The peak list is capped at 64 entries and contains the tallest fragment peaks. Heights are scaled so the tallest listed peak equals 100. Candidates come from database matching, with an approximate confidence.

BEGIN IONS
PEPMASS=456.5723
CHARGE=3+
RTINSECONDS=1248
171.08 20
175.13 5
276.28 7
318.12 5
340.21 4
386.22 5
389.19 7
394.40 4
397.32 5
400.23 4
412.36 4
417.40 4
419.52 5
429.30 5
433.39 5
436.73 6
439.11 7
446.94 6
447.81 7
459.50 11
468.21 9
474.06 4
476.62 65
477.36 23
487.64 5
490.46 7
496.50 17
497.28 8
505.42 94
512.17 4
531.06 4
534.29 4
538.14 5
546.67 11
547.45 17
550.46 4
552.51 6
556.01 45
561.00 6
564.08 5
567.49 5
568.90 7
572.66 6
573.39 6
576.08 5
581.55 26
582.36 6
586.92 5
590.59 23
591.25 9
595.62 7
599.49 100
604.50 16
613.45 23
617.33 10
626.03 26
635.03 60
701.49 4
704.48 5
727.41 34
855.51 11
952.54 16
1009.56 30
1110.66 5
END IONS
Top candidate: VASTGPQNHSLTR
Confidence in the match: 0.99
Molecular formula: C56H94N20O20; Cleavages seen: 12 of 12; Precursor neutral mass: 1366.695 Da
Fragment ions: 175.13: y1 | 276.28: y2 | 613.45: y5 | 727.41: y6 | 855.51: y7 | 952.54: y8 | 476.62: y8 2+ | 1009.56: y9 | 505.42: y9 2+ | 1110.66: y10 | 556.01: y10 2+ | 599.49: y11 2+ | 635.03: y12 2+ | 171.08: b2 | 446.94: b9 2+ | 490.46: b10 2+ | 496.50: y9-H2O 2+ | 590.59: y11-H2O 2+ | 626.03: y12-H2O 2+ | 468.21: y8-NH3 2+ or y8-H2O 2+ | 546.67: b11 2+ or y10-H2O 2+

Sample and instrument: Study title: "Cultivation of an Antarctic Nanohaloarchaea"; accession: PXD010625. The study cultivates the Antarctic nanohaloarchaeon Candidatus Nanohaloarchaeum antarcticus and shows it depends on the haloarchaeal host Halorubrum lacusprofundi. Proteomics of an enrichment co-culture rich in the nanohaloarchaeon assessed its metabolic pathways and the very large SPEARE protein. Protein from one culture was separated by gel electrophoresis into molecular-weight slices, and each slice was analysed. Sample details: run type: fraction series; organism: Candidatus Nanohaloarchaeum antarcticus with Halorubrum lacusprofundi (enrichment co-culture); material: cells (whole cell protein extract); extract: SDS-PAGE gel slice, in-gel trypsin digest; fraction: gel slice below 52 kDa. Protein cleavage by trypsin. Which instrument? Orbitrap Fusion Lumos. Fragment tolerance: 0.5 m/z.